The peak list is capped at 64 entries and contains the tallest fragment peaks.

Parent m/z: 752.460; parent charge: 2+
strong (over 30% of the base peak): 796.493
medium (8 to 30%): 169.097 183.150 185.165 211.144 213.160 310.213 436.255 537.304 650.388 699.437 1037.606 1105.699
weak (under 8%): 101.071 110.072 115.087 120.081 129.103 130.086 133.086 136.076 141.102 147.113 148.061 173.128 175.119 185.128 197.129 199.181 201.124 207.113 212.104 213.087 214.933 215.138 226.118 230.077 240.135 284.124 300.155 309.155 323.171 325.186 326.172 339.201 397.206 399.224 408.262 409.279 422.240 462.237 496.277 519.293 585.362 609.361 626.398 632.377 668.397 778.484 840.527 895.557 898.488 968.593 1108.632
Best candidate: VLADPLVPPQLTIK
Estimated probability: 0.99
Other contenders: nothing close
Modified residues: none
Elemental formula: C71H122N16O19
Calculated mass: 1502.9072 Da
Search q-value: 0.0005
Taxon: Mus musculus
Precursor neutral mass: 1502.905 Da
Residues whose order the peaks leave open: V1-L2, A3-D4, P9-I13
Matched peaks: 147.113 [y1], 699.437 [y6], 796.493 [y7], 895.557 [y8], 1105.699 [y10], 213.160 [b2], 399.224 [b4], 496.277 [b5], 609.361 [b6], 129.103 [y1-H2O], 130.086 [y1-NH3], 585.362 [y5-NH3], 778.484 [y7-H2O], 185.165 [a2], 183.150 [int. PL-CO], 185.128 [int. LA], 197.129 [int. VP], 211.144 [int. PL], 213.087 [int. DP], 215.138 [int. LT], 226.118 [int. PQ], 284.124 [int. ADP], 300.155 [int. LAD], 310.213 [int. PLV], 323.171 [int. PPQ], 326.172 [int. DPL], 339.201 [int. PQL], 397.206 [int. LADP], 422.240 [int. VPPQ], 436.255 [int. PPQL], 537.304 [int. PPQLT], 632.377 [int. PLVPPQ], 650.388 [int. PPQLTI], 101.071 [Imm-Q]

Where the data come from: This one is from Mus musculus. The proteins were cleaved with trypsin. The measurements were made on Q Exactive HF.